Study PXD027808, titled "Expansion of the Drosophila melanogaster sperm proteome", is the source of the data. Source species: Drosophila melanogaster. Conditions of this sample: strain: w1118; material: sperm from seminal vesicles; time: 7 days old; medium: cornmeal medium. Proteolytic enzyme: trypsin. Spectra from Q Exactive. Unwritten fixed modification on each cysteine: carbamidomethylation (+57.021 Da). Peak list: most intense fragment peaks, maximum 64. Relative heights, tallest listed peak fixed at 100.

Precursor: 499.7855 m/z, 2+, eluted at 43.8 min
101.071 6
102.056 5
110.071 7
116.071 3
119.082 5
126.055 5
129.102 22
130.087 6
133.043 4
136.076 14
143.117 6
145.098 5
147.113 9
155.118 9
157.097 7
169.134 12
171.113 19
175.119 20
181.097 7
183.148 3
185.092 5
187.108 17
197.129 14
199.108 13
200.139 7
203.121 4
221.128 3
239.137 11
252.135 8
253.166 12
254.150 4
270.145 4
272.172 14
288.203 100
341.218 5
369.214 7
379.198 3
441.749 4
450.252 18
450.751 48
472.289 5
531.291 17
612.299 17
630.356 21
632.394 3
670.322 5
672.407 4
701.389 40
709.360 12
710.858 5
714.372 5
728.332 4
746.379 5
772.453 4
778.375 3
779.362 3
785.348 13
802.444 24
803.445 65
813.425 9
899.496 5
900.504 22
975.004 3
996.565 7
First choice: VPTAVQDIR (confidence 0.99)
Theoretical neutral mass: 997.5556 Da
Bond coverage: 7 of 8
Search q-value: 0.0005
Source protein: GH27720p (ssp5, Q9VGD8)
Position in protein: 331-339
Protein's organism: Drosophila melanogaster
Observed mass: 997.556 Da
Fragment assignments:
101.071 6 Imm-Q
102.056 5 none
110.071 7 none
116.071 3 none
119.082 5 none
126.055 5 none
129.102 22 none
130.087 6 none
133.043 4 none
136.076 14 none
143.117 6 none
145.098 5 none
147.113 9 none
155.118 9 none
157.097 7 none
169.134 12 a(2)
171.113 19 none
175.119 20 y(1)
181.097 7 none
183.148 3 none
185.092 5 none
187.108 17 none
197.129 14 b(2)
199.108 13 none
200.139 7 none
203.121 4 none
221.128 3 none
239.137 11 none
252.135 8 int(PTA-H2O)
253.166 12 none
254.150 4 none
270.145 4 int(PTA)
272.172 14 none
288.203 100 y(2)
341.218 5 a(4)
369.214 7 b(4)
379.198 3 none
441.749 4 none
450.252 18 y(8)++
450.751 48 none
472.289 5 none
531.291 17 y(4)
612.299 17 int(PTAVQD)
630.356 21 y(5)
632.394 3 none
670.322 5 none
672.407 4 none
701.389 40 y(6)
709.360 12 none
710.858 5 none
714.372 5 none
728.332 4 none
746.379 5 none
772.453 4 none
778.375 3 none
779.362 3 none
785.348 13 none
802.444 24 y(7)
803.445 65 none
813.425 9 none
899.496 5 y(8)
900.504 22 none
975.004 3 none
996.565 7 none